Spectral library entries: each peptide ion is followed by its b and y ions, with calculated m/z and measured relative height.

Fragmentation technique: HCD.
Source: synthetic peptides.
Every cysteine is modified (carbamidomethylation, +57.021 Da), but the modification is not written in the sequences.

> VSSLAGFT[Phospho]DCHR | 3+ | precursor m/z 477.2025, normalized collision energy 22
  175.119 Th, 30 <y1>
  187.108 Th, 310 <b2>
  236.608 Th, 20 <y3++>
  274.140 Th, 20 <b3>
  294.121 Th, 20 <y4++>
  312.178 Th, 10 <y2>
  387.224 Th, 10 <b4>
  458.163 Th, 10 <y6++>
  458.261 Th, 10 <b5>
  472.209 Th, 30 <y3>
  486.673 Th, 260 <y7++>
  522.192 Th, 570 <y8++>
  578.734 Th, 210 <y9++>
  587.235 Th, 40 <y4>
  622.250 Th, 950 <y10++>
  665.766 Th, 1000 <y11++>
  768.249 Th, 30 <y5>
  915.318 Th, 20 <y6>
  972.339 Th, 90 <y7>
  1043.376 Th, 50 <y8>

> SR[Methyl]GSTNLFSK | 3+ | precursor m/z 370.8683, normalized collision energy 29
  147.113 Th, 440 <y1>
  158.092 Th, 20 <b3++>
  191.110 Th, 10 <y3++>
  234.145 Th, 1000 <y2>
  247.652 Th, 30 <y4++>
  258.156 Th, 90 <b2>
  309.154 Th, 20 <b6++>
  315.178 Th, 190 <b3>
  381.213 Th, 790 <y3>
  398.714 Th, 30 <y7++>
  402.210 Th, 280 <b4>
  494.297 Th, 230 <y4>
  503.257 Th, 240 <b5>
  608.340 Th, 100 <y5>
  617.300 Th, 690 <b6>
  730.384 Th, 40 <b7>

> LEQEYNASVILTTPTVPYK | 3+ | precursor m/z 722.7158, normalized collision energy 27
  147.113 Th, 103 <y1>
  243.134 Th, 289 <b2>
  310.176 Th, 82 <y2>
  371.193 Th, 93 <b3>
  407.229 Th, 1000 <y3>
  500.235 Th, 155 <b4>
  663.298 Th, 113 <b5>
  704.398 Th, 351 <y6>
  777.341 Th, 93 <b6>
  805.445 Th, 227 <y7>
  848.378 Th, 113 <b7>
  906.493 Th, 423 <y8>
  935.411 Th, 113 <b8>
  1019.577 Th, 258 <y9>
  1034.479 Th, 340 <b9>
  1132.661 Th, 113 <y10>
  1147.563 Th, 206 <b10>

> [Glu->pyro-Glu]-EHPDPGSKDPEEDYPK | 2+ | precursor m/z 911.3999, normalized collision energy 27
  147.113 Th, 30 <y1>
  244.166 Th, 420 <y2>
  249.098 Th, 270 <b2>
  346.151 Th, 20 <b3>
  407.229 Th, 210 <y3>
  461.178 Th, 1000 <b4>
  522.256 Th, 50 <y4>
  558.231 Th, 10 <b5>
  615.252 Th, 20 <b6>
  650.776 Th, 10 <b12++>
  651.298 Th, 40 <y5>
  681.315 Th, 290 <y12++>
  702.284 Th, 20 <b7>
  708.289 Th, 40 <b13++>
  787.354 Th, 280 <y14++>
  789.821 Th, 40 <b14++>
  830.379 Th, 50 <b8>
  838.347 Th, 10 <b15++>
  877.394 Th, 360 <y7>
  945.406 Th, 200 <b9>
  992.421 Th, 70 <y8>
  1120.516 Th, 30 <y9>
  1171.501 Th, 20 <b11>
  1207.548 Th, 20 <y10>
  1264.569 Th, 20 <y11>
  1300.544 Th, 20 <b12>
  1361.622 Th, 400 <y12>
  1415.571 Th, 60 <b13>
  1573.702 Th, 20 <y14>
  1578.634 Th, 90 <b14>

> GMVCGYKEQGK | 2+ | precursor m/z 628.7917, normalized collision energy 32
  147.113 Th, 90 <y1>
  189.069 Th, 760 <b2>
  204.134 Th, 250 <y2>
  288.138 Th, 250 <b3>
  332.193 Th, 120 <y3>
  405.211 Th, 20 <y7++>
  448.168 Th, 30 <b4>
  461.235 Th, 180 <y4>
  485.227 Th, 810 <y8++>
  505.190 Th, 20 <b5>
  534.761 Th, 700 <y9++>
  589.330 Th, 210 <y5>
  600.281 Th, 100 <y10++>
  668.253 Th, 30 <b6>
  752.394 Th, 140 <y6>
  796.348 Th, 20 <b7>
  809.415 Th, 740 <y7>
  925.391 Th, 90 <b8>
  969.446 Th, 1000 <y8>
  1053.449 Th, 90 <b9>
  1068.514 Th, 370 <y9>
  1110.471 Th, 40 <b10>

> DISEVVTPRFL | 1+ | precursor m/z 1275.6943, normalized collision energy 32
  229.118 Th, 60 <b2>
  316.150 Th, 200 <b3>
  445.193 Th, 290 <b4>
  532.324 Th, 420 <y4>
  544.261 Th, 290 <b5>
  633.372 Th, 40 <y5>
  643.330 Th, 140 <b6>
  732.440 Th, 60 <y6>
  744.377 Th, 90 <b7>
  831.509 Th, 440 <y7>
  997.531 Th, 190 <b9>
  1047.583 Th, 120 <y9>
  1144.600 Th, 60 <b10>
  1160.667 Th, 1000 <y10>

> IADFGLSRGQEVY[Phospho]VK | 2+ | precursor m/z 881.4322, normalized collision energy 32
  147.113 Th, 330 <y1>
  185.128 Th, 140 <b2>
  246.181 Th, 350 <y2>
  300.155 Th, 300 <b3>
  447.224 Th, 30 <b4>
  489.211 Th, 750 <y3>
  504.245 Th, 110 <b5>
  523.275 Th, 40 <b10++>
  573.271 Th, 30 <y9++>
  587.796 Th, 270 <b11++>
  588.279 Th, 320 <y4>
  617.329 Th, 50 <b6>
  629.813 Th, 30 <y10++>
  637.330 Th, 130 <b12++>
  658.324 Th, 130 <y11++>
  704.361 Th, 20 <b7>
  717.322 Th, 70 <y5>
  731.858 Th, 1000 <y12++>
  758.845 Th, 210 <b13++>
  789.372 Th, 310 <y13++>
  808.379 Th, 20 <b14++>
  824.890 Th, 320 <y14++>
  860.462 Th, 170 <b8>
  902.402 Th, 140 <y7>
  917.484 Th, 60 <b9>
  1045.542 Th, 170 <b10>
  1058.503 Th, 50 <y8>
  1145.535 Th, 130 <y9>
  1174.585 Th, 510 <b11>
  1258.619 Th, 40 <y10>
  1273.654 Th, 390 <b12>
  1315.641 Th, 110 <y11>
  1462.709 Th, 30 <y12>
  1516.683 Th, 170 <b13>
  1577.736 Th, 30 <y13>
  1615.752 Th, 70 <b14>

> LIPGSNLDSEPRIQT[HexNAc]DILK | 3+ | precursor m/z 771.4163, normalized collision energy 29
  147.113 Th, 77 <y1>
  227.175 Th, 308 <b2>
  260.197 Th, 77 <y2>
  373.281 Th, 115 <y3>
  643.869 Th, 423 <y9++>
  708.391 Th, 77 <y10++>
  751.907 Th, 192 <y11++>
  809.420 Th, 231 <y12++>
  865.962 Th, 115 <y13++>
  922.984 Th, 77 <y14++>
  966.500 Th, 154 <y15++>
  995.010 Th, 269 <y16++>
  1043.537 Th, 1000 <y17++>

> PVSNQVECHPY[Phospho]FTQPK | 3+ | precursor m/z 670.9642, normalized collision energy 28
  147.113 Th, 40 <y1>
  197.128 Th, 320 <b2>
  244.166 Th, 490 <y2>
  284.160 Th, 70 <b3>
  372.224 Th, 20 <y3>
  398.203 Th, 20 <b4>
  473.272 Th, 10 <y4>
  480.715 Th, 290 <y7++>
  549.244 Th, 20 <y8++>
  625.330 Th, 40 <b6>
  629.260 Th, 70 <y9++>
  693.781 Th, 40 <y10++>
  743.315 Th, 120 <y11++>
  769.810 Th, 50 <b12++>
  807.345 Th, 20 <y12++>
  820.334 Th, 20 <b13++>
  863.370 Th, 40 <y6>
  864.366 Th, 110 <y13++>
  884.363 Th, 40 <b14++>
  907.882 Th, 1000 <y14++>
  914.404 Th, 50 <b8>
  957.416 Th, 180 <y15++>
  960.423 Th, 350 <y7>
  1051.463 Th, 60 <b9>
  1097.482 Th, 50 <y8>
  1257.512 Th, 20 <y9>
  1386.555 Th, 40 <y10>